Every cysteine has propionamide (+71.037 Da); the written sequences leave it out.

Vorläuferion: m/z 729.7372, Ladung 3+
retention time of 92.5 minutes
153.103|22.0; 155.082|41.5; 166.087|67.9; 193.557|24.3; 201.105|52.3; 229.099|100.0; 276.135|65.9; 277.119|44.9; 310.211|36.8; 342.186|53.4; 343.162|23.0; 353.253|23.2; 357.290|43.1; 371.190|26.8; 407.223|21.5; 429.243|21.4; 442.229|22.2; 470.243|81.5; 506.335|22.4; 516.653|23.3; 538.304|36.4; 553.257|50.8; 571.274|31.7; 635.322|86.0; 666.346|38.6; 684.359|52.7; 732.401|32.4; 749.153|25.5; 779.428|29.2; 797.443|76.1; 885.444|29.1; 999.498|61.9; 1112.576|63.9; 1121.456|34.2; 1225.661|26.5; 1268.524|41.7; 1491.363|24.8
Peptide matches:
#1 EALQELLSDIIITLPMLQF, 0.99
Modified residues: none; Cleavages seen: 10 of 18; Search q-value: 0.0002; From protein: Carboxylic ester hydrolase (CES3, F1MI11); Observed mass: 2186.190 Da; Peptide ends: one end was not made by the enzyme
Peak labels: y_1 (166.087), y_3 (407.223), y_5 (635.322), b_4 (442.229), b_5 (571.274), b_6 (684.359), b_7 (797.443), b_9 (999.498), b_10 (1112.576), b_11 (1225.661), y_2-18 (276.135), y_2-17 (277.119), b_5-18 (553.257), b_6-18 (666.346), b_7-18 (779.428), int(PM-28) (201.105), int(PM) (229.099), int(LPM) (342.186), int(LQE) (371.190), int(PMLQ) (470.243)

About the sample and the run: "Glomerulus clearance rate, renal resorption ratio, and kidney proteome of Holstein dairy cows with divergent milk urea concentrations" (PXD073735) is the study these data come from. Sampled organism(s): Bos taurus. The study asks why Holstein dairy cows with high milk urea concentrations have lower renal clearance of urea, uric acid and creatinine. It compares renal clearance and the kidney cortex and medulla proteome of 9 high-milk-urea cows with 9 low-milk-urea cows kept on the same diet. The sample: strain: German Holstein; material: kidney cortex and medulla; medium: total mixed ration, 15% crude protein. Enzyme: trypsin. Run on Q Exactive HF.